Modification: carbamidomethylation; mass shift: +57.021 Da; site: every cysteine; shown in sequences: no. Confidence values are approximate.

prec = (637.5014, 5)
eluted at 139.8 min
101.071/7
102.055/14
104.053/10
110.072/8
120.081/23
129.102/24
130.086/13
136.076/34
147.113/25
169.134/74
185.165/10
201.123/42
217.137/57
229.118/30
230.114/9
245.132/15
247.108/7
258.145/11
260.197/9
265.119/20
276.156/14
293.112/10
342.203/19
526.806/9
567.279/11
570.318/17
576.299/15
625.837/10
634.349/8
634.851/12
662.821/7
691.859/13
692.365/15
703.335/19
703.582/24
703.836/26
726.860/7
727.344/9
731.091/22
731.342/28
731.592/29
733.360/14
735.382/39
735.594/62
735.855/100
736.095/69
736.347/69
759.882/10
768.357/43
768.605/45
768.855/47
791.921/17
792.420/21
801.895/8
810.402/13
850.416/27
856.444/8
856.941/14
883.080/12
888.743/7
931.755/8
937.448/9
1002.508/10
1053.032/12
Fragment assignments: 147.11 y1 +K, 276.16 y2 +E, 576.30 y9++, 733.36 y12++ +AQD, 801.90 y13++ +H, 850.42 y14++ +P, 567.28 y14+++, 937.45 y22+++, 245.13 b2 +LM, 129.10 y1-H2O, 130.09 y1-NH3, 258.15 y2-H2O, 217.14 a2, 101.07 Imm-Q, 102.06 Imm-E, 104.05 Imm-M, 110.07 Imm-H, 120.08 Imm-F, 136.08 Imm-Y
Best match: LMEYYDRHFTQPHAQDFLRAVCEEK
Confidence: probable, 90%
PTMs: only the fixed ones
Calculated monoisotopic mass: 3182.4702 Da
Precursor mass error: +0.1 ppm
Cleavages seen: 8 of 24
Protein match: Malonate--CoA ligase ACSF3, mitochondrial (ACSF3, Q4G176)
Taxon: Homo sapiens
Stretches of unproven order: L1-M2, Y4-Q11, A14-D16, F17-E23

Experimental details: Sample from Homo sapiens. Sample conditions: method: Q Exactive, LC-MS/MS. Digestion enzyme: trypsin. Peptide fragmentation: HCD.